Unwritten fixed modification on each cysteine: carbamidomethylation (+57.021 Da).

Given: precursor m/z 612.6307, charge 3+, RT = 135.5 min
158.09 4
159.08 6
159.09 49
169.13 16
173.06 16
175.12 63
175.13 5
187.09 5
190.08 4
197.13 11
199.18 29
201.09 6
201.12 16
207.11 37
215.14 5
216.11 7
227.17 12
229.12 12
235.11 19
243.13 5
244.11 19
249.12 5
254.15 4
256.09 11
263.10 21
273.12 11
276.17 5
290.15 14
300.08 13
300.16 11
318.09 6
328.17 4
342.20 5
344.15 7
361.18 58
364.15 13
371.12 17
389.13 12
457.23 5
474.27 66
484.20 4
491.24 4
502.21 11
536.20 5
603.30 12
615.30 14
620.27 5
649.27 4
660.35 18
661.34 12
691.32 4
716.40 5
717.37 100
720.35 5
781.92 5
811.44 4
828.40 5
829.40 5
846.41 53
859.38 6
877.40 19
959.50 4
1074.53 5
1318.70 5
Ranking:
1) LLDDSAFDIEGWLADR | almost certain
Taxon: Ruegeria pomeroyi
Measured neutral mass: 1834.870 Da
Fragment annotation:
- 158.09: y1-NH3
- 159.08: int(SA)
- 159.09: imm(W)
- 175.12: y1
- 199.18: a2
- 201.12: int(LD-CO)
- 215.14: int(IE-CO)
- 216.11: int(GW-CO)
- 227.17: b2
- 229.12: int(LD)
- 235.11: int(FD-CO)
- 243.13: int(IE)
- 244.11: int(GW)
- 263.10: int(FD)
- 273.12: y2-NH3
- 290.15: y2
- 300.08: int(DDS-H2O)
- 300.16: int(IEG)
- 318.09: int(DDS)
- 342.20: b3
- 344.15: int(LDD)
- 361.18: y3
- 389.13: int(DDSA)
- 457.23: b4
- 474.27: y4
- 615.30: b6
- 660.35: y5
- 717.37: y6
- 828.40: y7-H2O
- 829.40: y7-H2O isotope
- 846.41: y7
- 859.38: b8-H2O
- 877.40: b8
- 959.50: y8
- 1074.53: y9

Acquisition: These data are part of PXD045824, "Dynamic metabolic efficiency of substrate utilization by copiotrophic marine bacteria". Species in the dataset: Alteromonas macleodii and Ruegeria pomeroyi DSS-3. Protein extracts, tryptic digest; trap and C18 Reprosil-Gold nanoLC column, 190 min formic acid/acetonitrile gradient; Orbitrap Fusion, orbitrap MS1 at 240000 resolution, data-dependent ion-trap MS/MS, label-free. The sample: strain: DSS-3; material: cells; medium: acetate. Protease used: trypsin. Instrument = Orbitrap Fusion.